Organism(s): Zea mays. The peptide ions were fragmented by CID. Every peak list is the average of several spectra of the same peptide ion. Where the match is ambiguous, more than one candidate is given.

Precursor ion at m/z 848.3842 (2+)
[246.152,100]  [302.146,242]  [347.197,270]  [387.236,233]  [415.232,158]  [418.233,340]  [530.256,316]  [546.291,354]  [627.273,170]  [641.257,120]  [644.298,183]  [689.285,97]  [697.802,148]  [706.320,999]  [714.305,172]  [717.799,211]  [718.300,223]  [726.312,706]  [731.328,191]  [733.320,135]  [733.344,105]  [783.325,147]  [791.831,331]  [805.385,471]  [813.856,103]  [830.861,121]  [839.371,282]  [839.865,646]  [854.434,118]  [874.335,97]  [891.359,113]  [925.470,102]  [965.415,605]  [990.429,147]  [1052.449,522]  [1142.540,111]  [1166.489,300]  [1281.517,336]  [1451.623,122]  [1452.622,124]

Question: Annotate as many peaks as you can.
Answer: 246.152 [y2 +AR] | 347.197 [y3 +T] | 418.233 [y4 +A] | 546.291 [y5 +Q] | 706.320 [y6 +C[Carbamidomethyl]] | 805.385 [y7 +V] | 965.415 [y8 +C[Carbamidomethyl]] | 1052.449 [y9 +S] | 1166.489 [y10 +N] | 1281.517 [y11 +D] | 641.257 [y11^2+] | 697.802 [y12^2+ +L] | 1451.623 [y13 +G] | 726.312 [y13^2+] | 791.831 [y14^2+ +M] | 302.146 [b3 +LMG] | 415.232 [b4 +L] | 530.256 [b5 +D] | 644.298 [b6 +N] | 731.328 [b7 +S] | 891.359 [b8 +C[Carbamidomethyl]] | 990.429 [b9 +V] | 717.799 [y13-NH3^2+] | 783.325 [y14-NH3^2+] | 627.273 [b6-NH3] | 714.305 [b7-NH3] | 874.335 [b8-NH3] | 387.236 [a4] | 839.371 [prec-H2O^2+] | 839.865 [prec-NH3^2+] | 718.300 [y13-NH3^2+ isotope] | 1452.622 [y13 isotope]

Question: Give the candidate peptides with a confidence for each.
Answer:
1) LMGLDNSC[Carbamidomethyl]VC[Carbamidomethyl]QATAR: 99%

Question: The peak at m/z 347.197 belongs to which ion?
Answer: m/z 347.197 represents y3, namely the last 3 residues (TAR), charge 1+.